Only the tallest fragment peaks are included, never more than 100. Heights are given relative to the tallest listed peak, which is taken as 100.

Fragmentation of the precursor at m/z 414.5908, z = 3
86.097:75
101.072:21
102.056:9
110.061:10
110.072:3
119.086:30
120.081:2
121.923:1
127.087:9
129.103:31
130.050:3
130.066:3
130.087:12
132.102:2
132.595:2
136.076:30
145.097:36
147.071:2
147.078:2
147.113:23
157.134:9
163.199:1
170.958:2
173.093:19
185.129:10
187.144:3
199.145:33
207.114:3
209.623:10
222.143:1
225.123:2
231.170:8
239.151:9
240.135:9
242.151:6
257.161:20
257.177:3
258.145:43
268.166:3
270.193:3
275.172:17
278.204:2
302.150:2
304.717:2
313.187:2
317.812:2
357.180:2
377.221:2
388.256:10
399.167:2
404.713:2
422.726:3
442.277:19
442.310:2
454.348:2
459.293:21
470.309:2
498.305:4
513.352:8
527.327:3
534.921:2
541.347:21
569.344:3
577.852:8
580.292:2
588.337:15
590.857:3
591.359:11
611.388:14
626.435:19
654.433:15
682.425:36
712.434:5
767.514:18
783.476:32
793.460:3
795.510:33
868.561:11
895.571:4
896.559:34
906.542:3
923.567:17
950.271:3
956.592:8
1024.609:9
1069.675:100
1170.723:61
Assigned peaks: 1069.675 y9+; 86.097 imm L/I; 1170.723 y10+; 258.145 y2-NH3+; 145.097 a2+; 783.476 b7+; 129.103 y1-H2O+; 147.113 y1+; 459.293 y4+; 541.347 b5+; 101.072 imm Q; 257.161 y2-H2O+; 173.093 b2+; 626.435 a6+; 442.277 b4+; 275.172 y2+; 654.433 b6+; 588.337 y5+; 130.087 y1-NH3+; 185.129 internal-AI; 388.256 y3+; 157.134 internal-AI-CO; 102.056 imm E; 513.352 a5+; 956.592 y8+; 242.151 internal-IQ; 498.305 internal-RVLE; 268.166 b3-H2O+; 270.193 internal-IR; 313.187 internal-AIQ; 470.309 internal-TIRV
Likeliest peptide: ATIRVLEAIQK
Est. probability: 0.99
Mods: none
Intensity explained: 61%
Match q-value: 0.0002
Order taken from the database: none

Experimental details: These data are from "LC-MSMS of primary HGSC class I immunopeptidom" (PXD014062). In terms of species, the sample is from Homo sapiens. Survey of the MHC class I immunopeptidome of primary high-grade serous ovarian cancer tumors to find tumor-specific antigens, including those from non-exonic and aberrantly expressed sequences. Each tumor was analysed separately, with some tumors injected twice; there are no treatment or control groups. Sample details: material: ovarian tumor tissue; clinical group: high-grade serous ovarian carcinoma; extract: MHC class I immunoprecipitated peptides (W6/32). There was no protease digestion in this experiment. Data acquired on Q Exactive HF.